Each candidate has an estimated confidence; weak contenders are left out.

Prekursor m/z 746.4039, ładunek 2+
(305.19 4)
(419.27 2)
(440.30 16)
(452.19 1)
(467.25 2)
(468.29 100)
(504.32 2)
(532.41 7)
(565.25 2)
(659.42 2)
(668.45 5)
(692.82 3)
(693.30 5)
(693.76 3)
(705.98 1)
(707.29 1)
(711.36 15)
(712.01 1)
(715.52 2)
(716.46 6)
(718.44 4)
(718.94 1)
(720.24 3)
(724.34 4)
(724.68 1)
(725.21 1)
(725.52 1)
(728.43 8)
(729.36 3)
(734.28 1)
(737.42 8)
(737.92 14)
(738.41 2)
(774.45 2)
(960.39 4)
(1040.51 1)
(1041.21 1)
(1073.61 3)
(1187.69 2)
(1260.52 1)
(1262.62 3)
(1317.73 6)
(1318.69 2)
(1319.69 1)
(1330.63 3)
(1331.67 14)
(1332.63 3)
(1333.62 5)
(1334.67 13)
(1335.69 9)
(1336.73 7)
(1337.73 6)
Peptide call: [TMTpro]-NLWTNQGAGAR [0.90]
Elemental formula: C58[13C]7H103N19[15N]2O19; Calculated monoisotopic mass: 1490.7915 Da; Precursor error: +1.2 ppm; Bond coverage: 4 of 10; Source protein: DNA 3'-5' helicase (KY5_4888, A0A291QEG4); Location: 377-387; Species: Streptomyces formicae; Neutral mass: 1490.793 Da; Residues whose order the peaks leave open: T4-A10
Fragment annotation:
419.27,b1
532.41,b2
718.44,b3
737.42,p-H2O 2+
960.39,y9
1073.61,y10
1317.73,b10
1318.69,b10 isotope

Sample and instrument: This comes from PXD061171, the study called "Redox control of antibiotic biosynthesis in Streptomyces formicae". The sample originates from Streptomyces formicae. Conditions of this sample: material: whole-cell biomass; medium: SFM agar; time: 5 days growth. Digest: trypsin. The peptide ions were fragmented by CID; the mass spectrometer was Orbitrap Eclipse. Fragment tolerance: 0.5 m/z.